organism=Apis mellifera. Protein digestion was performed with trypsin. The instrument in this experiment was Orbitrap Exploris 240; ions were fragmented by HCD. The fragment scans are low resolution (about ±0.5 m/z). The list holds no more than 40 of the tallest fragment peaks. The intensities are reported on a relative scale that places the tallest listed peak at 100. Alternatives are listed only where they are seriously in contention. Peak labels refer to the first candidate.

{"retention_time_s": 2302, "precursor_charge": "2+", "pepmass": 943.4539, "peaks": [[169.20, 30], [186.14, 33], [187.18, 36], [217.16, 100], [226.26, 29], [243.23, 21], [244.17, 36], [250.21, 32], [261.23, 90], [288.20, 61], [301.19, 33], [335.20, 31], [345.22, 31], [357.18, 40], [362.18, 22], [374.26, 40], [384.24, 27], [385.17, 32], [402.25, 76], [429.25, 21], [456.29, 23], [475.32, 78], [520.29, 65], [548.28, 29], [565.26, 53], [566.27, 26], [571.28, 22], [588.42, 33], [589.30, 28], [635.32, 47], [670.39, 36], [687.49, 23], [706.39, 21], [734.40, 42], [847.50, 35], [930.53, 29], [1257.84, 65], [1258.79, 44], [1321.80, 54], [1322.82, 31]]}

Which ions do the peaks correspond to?
ion	m/z
b2+	217.16
y2+	261.23
y4+	475.32
b4+	402.25
b3+	288.20
y12+	1321.80
b5+	565.26
y3+	374.26
y5+	588.42
b4-NH3+	385.17
y12+ 13C	1322.82
b5-NH3+	548.28
b4-H2O+	384.24
b5+ 13C	566.27
y6+	687.49
y2-H2O+	243.23

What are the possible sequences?
1. TDANYPAGFM[+15.9949]DVITINK | near certain, 99%

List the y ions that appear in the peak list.
y2, y3, y4, y5, y6 and y12.

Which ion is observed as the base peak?
Ion: b2+. m/z: 217.16. Corresponds to the first 2 residues (TD), charge 1+.

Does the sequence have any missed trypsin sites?
None were missed.